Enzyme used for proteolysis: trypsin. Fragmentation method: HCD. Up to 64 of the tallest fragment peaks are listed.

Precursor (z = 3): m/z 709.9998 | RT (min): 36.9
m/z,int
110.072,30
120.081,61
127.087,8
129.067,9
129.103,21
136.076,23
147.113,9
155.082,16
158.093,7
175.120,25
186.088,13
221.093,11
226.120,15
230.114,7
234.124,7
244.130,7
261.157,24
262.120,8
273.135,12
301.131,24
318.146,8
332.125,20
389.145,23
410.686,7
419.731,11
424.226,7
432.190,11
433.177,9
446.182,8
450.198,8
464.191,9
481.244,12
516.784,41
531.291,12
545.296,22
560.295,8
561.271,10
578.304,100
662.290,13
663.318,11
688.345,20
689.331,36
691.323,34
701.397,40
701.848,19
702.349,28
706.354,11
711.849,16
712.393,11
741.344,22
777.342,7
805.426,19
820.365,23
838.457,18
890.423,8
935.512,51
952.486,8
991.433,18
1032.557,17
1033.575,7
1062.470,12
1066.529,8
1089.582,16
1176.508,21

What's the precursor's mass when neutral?
2126.978 Da, where the mass equals 3 times (m/z − 1.00728).

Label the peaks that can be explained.
y1 +K 147.11; y2 +N 261.16; y3 +Y 424.23; y4 +G 481.24; y5 +P 578.30; y6 +Q 706.35; y7 +V 805.43; y8 +F 952.49; y9 +N 1066.53; b2 +HY 301.13; b3 +Y 464.19; b5 +NL 691.32; b6 +E 820.37; b6++ 410.69; b9 +GGG 991.43; b10 +A 1062.47; b11 +N 1176.51; b12++ +F 662.29; y1-H2O 129.10; y2-NH3 244.13; y5-NH3 561.27; y6-NH3 689.33; b3-H2O 446.18; a2 273.14; internal-PG-CO 127.09; internal-GA 129.07; internal-PG 155.08; internal-AN-CO 158.09; internal-AN 186.09; internal-GY 221.09; internal-QP 226.12; internal-NF-CO 234.12; internal-NF 262.12; internal-PGY 318.15; internal-PGYN 432.19; imm(H) 110.07; imm(F) 120.08; imm(Y) 136.08

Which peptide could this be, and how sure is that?
HYYNLEGGGANFVQPGYNK (near certain)

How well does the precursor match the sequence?
Compared with the calculated m/z (710.0009), the error amounts to -1.6 ppm.

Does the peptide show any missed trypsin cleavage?
No site was missed.

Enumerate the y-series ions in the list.
y1, y2, y3, y4, y5, y6, y7, y8 and y9.

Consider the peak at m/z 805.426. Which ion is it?
Peak at m/z 805.426, assigned y7: the last 7 residues (VQPGYNK), charge 1+.